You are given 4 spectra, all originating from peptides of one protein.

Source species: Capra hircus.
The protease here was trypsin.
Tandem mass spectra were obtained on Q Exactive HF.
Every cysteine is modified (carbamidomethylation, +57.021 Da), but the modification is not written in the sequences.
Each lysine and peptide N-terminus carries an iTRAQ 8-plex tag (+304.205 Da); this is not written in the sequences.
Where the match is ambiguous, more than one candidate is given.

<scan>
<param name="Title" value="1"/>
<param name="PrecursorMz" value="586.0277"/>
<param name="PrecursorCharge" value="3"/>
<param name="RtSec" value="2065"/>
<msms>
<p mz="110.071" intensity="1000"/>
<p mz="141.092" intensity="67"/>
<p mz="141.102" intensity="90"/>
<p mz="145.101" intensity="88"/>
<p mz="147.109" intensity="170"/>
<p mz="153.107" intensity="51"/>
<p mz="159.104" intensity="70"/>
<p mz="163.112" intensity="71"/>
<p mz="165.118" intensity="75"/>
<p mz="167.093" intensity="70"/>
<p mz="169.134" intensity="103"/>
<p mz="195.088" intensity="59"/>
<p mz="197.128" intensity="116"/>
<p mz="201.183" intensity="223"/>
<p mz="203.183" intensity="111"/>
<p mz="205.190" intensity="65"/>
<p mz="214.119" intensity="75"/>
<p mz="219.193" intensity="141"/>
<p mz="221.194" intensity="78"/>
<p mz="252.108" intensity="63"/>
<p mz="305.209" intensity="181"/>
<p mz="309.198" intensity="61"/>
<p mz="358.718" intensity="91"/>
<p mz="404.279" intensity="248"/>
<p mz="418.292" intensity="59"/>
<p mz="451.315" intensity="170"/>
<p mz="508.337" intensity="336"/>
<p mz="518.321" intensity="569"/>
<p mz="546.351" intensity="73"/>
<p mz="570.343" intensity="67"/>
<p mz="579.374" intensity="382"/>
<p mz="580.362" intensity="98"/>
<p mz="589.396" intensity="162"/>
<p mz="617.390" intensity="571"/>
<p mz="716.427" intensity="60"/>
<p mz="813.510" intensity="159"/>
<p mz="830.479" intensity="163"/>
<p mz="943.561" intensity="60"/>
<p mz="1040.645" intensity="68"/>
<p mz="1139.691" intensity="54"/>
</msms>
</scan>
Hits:
1. VNVPVIGGHAGK, confident, 99%
Assigned peaks: 451.32 = y1, 508.34 = y2, 579.37 = y3, 716.43 = y4, 358.72 = y4^2+, 830.48 = y6, 943.56 = y7, 1139.69 = y9, 570.34 = y9^2+, 404.28 = b1, 518.32 = b2, 617.39 = b3, 813.51 = b5, 1040.65 = b8, 589.40 = a3, 167.09 = internal GH-28, 169.13 = internal VP-28, 195.09 = internal GH, 197.13 = internal VP, 214.12 = internal NV, 252.11 = internal GGH, 110.07 = imm H, 305.21 = whole tag

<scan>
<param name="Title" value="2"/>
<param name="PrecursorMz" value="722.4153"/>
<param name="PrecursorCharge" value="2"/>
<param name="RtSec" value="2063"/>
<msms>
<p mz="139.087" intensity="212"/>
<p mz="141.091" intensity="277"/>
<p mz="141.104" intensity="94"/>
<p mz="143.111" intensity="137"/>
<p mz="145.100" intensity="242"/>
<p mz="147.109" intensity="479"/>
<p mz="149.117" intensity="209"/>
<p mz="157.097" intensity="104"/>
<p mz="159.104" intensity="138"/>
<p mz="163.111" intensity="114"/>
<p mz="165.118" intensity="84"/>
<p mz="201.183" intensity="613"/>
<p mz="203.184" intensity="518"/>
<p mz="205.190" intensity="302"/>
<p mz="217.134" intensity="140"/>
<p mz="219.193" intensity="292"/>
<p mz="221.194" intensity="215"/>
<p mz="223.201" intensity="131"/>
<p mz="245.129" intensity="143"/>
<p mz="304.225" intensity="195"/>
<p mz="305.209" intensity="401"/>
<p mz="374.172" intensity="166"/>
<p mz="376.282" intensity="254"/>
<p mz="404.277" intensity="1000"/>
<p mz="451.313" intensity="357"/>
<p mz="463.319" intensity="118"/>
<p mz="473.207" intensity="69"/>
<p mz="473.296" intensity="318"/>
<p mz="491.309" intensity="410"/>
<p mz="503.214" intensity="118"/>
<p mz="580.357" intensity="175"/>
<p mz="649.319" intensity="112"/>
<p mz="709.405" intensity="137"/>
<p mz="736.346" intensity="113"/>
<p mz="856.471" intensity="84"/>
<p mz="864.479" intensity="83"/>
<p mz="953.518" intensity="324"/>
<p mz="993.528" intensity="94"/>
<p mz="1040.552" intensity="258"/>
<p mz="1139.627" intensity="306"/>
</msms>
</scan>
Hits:
1. VSPFEEK, confident, 99%
Assigned peaks: 451.31 = y1, 580.36 = y2, 709.41 = y3, 856.47 = y4, 953.52 = y5, 1040.55 = y6, 404.28 = b1, 491.31 = b2, 864.48 = b5, 993.53 = b6, 473.30 = b2-18, 376.28 = a1, 463.32 = a2, 374.17 = internal PFE, 503.21 = internal PFEE, 305.21 = whole tag

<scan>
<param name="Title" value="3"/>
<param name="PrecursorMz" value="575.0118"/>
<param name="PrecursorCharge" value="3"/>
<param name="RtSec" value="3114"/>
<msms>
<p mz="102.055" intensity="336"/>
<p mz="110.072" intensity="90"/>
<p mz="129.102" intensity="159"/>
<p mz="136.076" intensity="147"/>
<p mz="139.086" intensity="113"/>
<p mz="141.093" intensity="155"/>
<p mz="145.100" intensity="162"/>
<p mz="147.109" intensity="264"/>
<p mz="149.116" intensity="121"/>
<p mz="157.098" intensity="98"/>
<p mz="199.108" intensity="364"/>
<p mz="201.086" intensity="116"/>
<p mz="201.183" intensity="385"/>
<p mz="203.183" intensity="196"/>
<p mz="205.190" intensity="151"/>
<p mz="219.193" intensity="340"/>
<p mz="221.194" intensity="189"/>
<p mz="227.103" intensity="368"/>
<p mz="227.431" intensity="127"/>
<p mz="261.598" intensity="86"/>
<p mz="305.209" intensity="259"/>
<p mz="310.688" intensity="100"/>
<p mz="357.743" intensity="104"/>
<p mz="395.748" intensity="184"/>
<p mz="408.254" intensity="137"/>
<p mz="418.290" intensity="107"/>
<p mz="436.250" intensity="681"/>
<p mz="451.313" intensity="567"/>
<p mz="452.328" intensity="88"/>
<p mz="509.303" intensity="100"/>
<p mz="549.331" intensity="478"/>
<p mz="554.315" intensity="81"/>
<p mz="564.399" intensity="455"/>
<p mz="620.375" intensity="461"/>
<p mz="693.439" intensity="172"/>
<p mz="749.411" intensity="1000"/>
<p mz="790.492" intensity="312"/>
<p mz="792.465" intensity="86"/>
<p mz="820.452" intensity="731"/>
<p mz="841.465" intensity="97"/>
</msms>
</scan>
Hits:
1. MIAEAIPELK, confident, 99%
Assigned peaks: 451.31 = y1, 564.40 = y2, 693.44 = y3, 790.49 = y4, 395.75 = y4^2+, 436.25 = b1, 549.33 = b2, 620.38 = b3, 749.41 = b4, 820.45 = b5, 408.25 = a1, 199.11 = internal PE-28, 201.09 = internal AE, 227.10 = internal PE, 102.06 = imm E, 305.21 = whole tag

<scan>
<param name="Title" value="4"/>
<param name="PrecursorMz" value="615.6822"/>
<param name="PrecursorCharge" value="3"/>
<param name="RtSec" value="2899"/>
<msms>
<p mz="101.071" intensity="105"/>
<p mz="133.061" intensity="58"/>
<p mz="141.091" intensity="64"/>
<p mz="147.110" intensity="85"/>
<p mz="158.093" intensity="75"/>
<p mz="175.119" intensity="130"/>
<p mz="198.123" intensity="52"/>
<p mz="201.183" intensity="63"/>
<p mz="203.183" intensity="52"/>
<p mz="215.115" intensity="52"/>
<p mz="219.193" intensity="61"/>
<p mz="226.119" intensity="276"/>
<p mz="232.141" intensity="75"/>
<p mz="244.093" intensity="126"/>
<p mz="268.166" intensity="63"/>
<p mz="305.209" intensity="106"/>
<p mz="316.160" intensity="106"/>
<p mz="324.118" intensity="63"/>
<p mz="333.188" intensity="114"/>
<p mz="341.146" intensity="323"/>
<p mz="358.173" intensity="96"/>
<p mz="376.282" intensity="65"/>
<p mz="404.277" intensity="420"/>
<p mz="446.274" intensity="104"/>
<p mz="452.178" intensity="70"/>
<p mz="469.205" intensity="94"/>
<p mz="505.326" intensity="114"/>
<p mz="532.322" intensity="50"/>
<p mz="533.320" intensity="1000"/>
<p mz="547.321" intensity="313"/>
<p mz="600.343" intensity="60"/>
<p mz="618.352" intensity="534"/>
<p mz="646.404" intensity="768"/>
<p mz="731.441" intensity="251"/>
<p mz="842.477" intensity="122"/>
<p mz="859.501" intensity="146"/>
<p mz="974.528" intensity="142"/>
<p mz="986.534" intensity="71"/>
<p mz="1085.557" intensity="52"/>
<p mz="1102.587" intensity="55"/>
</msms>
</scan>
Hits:
1. VELPQDQLATLTGR, confident, 99%
Assigned peaks: 175.12 = y1, 232.14 = y2, 333.19 = y3, 446.27 = y4, 547.32 = y5, 618.35 = y6, 731.44 = y7, 859.50 = y8, 974.53 = y9, 1102.59 = y10, 404.28 = b1, 533.32 = b2, 646.40 = b3, 158.09 = y1-17, 215.12 = y2-17, 316.16 = y3-17, 600.34 = y6-18, 842.48 = y8-17, 1085.56 = y10-17, 376.28 = a1, 505.33 = a2, 198.12 = internal PQ-28, 226.12 = internal PQ, 244.09 = internal QD, 341.15 = internal PQD, 469.21 = internal PQDQ, 101.07 = imm Q

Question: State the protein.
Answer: Malate dehydrogenase (MDH2, A0A8C2S6Z1).

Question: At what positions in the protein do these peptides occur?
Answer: VNVPVIGGHAGK (200-211), VELPQDQLATLTGR (224-237), VSPFEEK (316-322), MIAEAIPELK (323-332).

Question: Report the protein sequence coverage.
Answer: 43 of the 346 residues, or 12%.